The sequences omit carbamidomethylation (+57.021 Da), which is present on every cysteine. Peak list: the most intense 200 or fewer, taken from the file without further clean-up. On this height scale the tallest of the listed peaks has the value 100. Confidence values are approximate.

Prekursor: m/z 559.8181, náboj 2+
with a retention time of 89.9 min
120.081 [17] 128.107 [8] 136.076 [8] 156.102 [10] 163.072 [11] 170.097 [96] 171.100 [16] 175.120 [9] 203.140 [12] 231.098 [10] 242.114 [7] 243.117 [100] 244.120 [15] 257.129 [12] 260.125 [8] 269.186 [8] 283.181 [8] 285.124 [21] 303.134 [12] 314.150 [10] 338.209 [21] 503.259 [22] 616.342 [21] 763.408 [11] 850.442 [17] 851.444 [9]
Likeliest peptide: [Acetyl]-LLSFLGEAAR, confident, 99%
Modifications: acetylation on the N-terminus; Formula: C51H83N13O15; Mass error: +7.6 ppm; Intensity explained: 31%; Precursor neutral mass: 1117.622 Da
Identified fragments: 120.081 imm(F) | 128.107 a1 | 156.102 b1 | 175.120 y1 | 269.186 b2 | 338.209 b3-H2O | 503.259 y5 | 616.342 y6 | 763.408 y7 | 850.442 y8 | 851.444 y8 M+1

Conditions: Taxon: Equus caballus. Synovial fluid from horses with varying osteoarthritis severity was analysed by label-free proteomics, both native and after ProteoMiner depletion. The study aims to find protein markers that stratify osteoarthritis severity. Sample details: material: synovial fluid; extract: ProteoMiner depleted. The proteins were cleaved with trypsin. The instrument in this experiment was Q Exactive.